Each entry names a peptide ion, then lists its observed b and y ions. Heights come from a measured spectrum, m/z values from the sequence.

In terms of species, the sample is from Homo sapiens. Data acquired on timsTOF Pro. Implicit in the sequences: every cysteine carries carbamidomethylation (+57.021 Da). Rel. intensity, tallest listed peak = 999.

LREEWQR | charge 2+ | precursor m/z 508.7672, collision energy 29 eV
303.178(629) = y2
399.235(769) = b3
489.257(100) = y3
528.278(480) = b4
618.299(849) = y4
714.357(999) = b5
747.342(609) = y5
842.416(460) = b6

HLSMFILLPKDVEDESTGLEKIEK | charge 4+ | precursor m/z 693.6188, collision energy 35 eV
251.150(311) = b2
276.155(496) = y2
338.182(562) = b3
380.234(79) = y6^2
389.239(582) = y3
408.745(827) = y7^2
421.733(999) = b7^2
459.269(205) = y8^2
469.223(410) = b4
478.275(271) = b8^2
502.785(423) = y9^2
517.334(357) = y4
616.291(661) = b5
646.377(251) = y5
648.363(298) = b11^2
689.341(549) = y12^2
697.897(159) = b12^2
729.375(834) = b6
759.461(225) = y6
762.418(199) = b13^2
816.483(318) = y7
819.932(132) = b14^2
842.459(404) = b7
860.436(86) = y15^2
884.453(291) = b15^2
908.962(774) = y16^2
917.530(304) = y8
955.543(179) = b8
965.504(265) = y17^2
1004.562(218) = y9
1022.046(609) = y18^2
1078.589(152) = y19^2
1133.605(172) = y10

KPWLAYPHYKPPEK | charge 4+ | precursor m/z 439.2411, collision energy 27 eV
226.155(310) = b2
373.208(158) = y3
412.234(682) = b3
449.743(710) = y7^2
470.261(999) = y4
498.269(324) = y8^2
525.318(538) = b4
579.801(413) = y9^2
596.355(255) = b5
598.356(69) = y5
759.419(482) = b6
761.419(152) = y6
764.901(324) = y12^2
804.422(393) = b13^2
898.478(76) = y7

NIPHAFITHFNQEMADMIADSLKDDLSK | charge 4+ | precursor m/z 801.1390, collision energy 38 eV
228.134(537) = b2
289.145(569) = y5^2
347.229(902) = y3
453.251(526) = y8^2
462.246(462) = b4
462.256(226) = y4
510.764(537) = y9^2
533.283(322) = b5
546.283(505) = y10^2
577.283(591) = y5
602.825(569) = y11^2
646.830(559) = b11^2
668.345(301) = y12^2
680.352(956) = b6
705.378(999) = y6
710.860(505) = b12^2
725.858(107) = y13^2
761.377(655) = y14^2
775.381(398) = b13^2
818.462(118) = y7
826.897(419) = y15^2
840.901(709) = b14^2
891.418(687) = y16^2
894.483(526) = b8
905.494(483) = y8
933.933(892) = b16^2
955.448(226) = y17^2
999.453(462) = b17^2
1012.469(644) = y18^2
1020.521(666) = y9
1031.542(269) = b9
1055.995(430) = b18^2
1086.003(687) = y19^2
1091.514(290) = b19^2
1091.558(494) = y10
1178.611(483) = b10
1204.642(236) = y11
1313.133(365) = b23^2
1652.787(247) = y15

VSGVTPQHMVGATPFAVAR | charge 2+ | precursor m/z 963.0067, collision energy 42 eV
246.156(538) = y2
345.224(527) = y3
444.245(670) = b5
541.298(132) = b6
563.330(329) = y5
660.383(999) = y6
669.357(834) = b7
761.430(659) = y7
806.416(274) = b8
832.468(132) = y8
889.489(461) = y9
937.456(121) = b9
988.557(121) = y10
1036.524(252) = b10
1093.546(648) = b11
1119.598(230) = y11
1256.657(516) = y12

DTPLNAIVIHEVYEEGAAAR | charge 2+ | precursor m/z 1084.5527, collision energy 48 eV
445.252(452) = y5
541.262(264) = b5
574.294(923) = y6
612.299(377) = b6
703.337(980) = y7
725.383(641) = b7
824.451(396) = b8
866.400(999) = y8
937.535(716) = b9
965.469(207) = y9
1094.511(452) = y10
1203.637(792) = b11
1231.570(207) = y11
1302.705(415) = b12
1344.654(226) = y12
1556.807(189) = y14

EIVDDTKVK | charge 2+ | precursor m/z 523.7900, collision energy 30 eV
243.134(363) = b2
590.351(843) = y5
673.304(169) = b6
705.378(999) = y6
804.446(545) = y7

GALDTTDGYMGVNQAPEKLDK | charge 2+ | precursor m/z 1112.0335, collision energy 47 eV
262.140(770) = y2
375.224(505) = y3
458.225(120) = b5
503.319(265) = y4
632.361(253) = y5
674.299(337) = b7
729.414(674) = y6
731.321(301) = b8
800.451(265) = y7
894.384(999) = b9
928.510(253) = y8
1042.553(277) = y9
1329.683(120) = y12

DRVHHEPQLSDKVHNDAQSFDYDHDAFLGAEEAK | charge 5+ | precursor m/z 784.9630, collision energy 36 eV
254.635(964) = b4^2
323.164(758) = b5^2
347.193(562) = y3
387.686(482) = b6^2
468.245(299) = y9^2
500.241(689) = b8^2
508.263(827) = b4
547.272(425) = y5
594.288(678) = y11^2
604.294(609) = y6
645.322(368) = b5
657.813(333) = b11^2
717.378(344) = y7
721.860(827) = b12^2
733.333(149) = y13^2
771.395(505) = b13^2
774.364(999) = b6
790.847(276) = y14^2
839.924(551) = b14^2
864.446(344) = y8
907.897(264) = y16^2
935.483(126) = y9
954.459(689) = b16^2
1007.445(482) = y18^2
1050.510(459) = y10
1054.007(333) = b18^2
1064.958(126) = y19^2
1121.980(781) = y20^2

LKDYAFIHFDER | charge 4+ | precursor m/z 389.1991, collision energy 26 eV
304.162(999) = y2
352.162(225) = y5^2
357.213(164) = b3
408.704(184) = y6^2
419.188(90) = y3
520.277(106) = b4
566.257(577) = y4
703.316(524) = y5
816.400(168) = y6
963.468(176) = y7

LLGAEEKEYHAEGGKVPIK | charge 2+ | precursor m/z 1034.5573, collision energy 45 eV
284.197(317) = b3
355.234(983) = b4
357.250(729) = y3
484.277(999) = b5
613.319(634) = b6
641.434(428) = y6
698.456(396) = y7
741.414(380) = b7
870.457(428) = b8
1033.520(174) = b9
1035.595(159) = y10
1198.658(333) = y11
1241.616(159) = b11
1327.700(190) = y12
1584.838(714) = y14

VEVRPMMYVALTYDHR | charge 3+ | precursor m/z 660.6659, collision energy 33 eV
291.174(163) = b5^2
295.638(534) = y4^2
312.178(999) = y2
346.162(145) = y5^2
402.704(633) = y6^2
422.214(353) = b7^2
427.205(475) = y3
438.222(448) = y7^2
484.288(371) = b4
487.756(199) = y8^2
503.746(348) = b8^2
553.280(230) = b9^2
588.799(276) = b10^2
590.268(430) = y4
634.808(136) = y10^2
691.316(746) = y5
695.865(113) = b12^2
700.328(226) = y11^2
712.381(470) = b6
748.855(203) = y12^2
804.400(461) = y6
843.422(312) = b7
875.437(434) = y7
876.440(294) = y14^2
940.961(276) = y15^2
974.505(158) = y8
1006.485(316) = b8
1105.553(149) = b9
1176.590(50) = b10
1390.722(136) = b12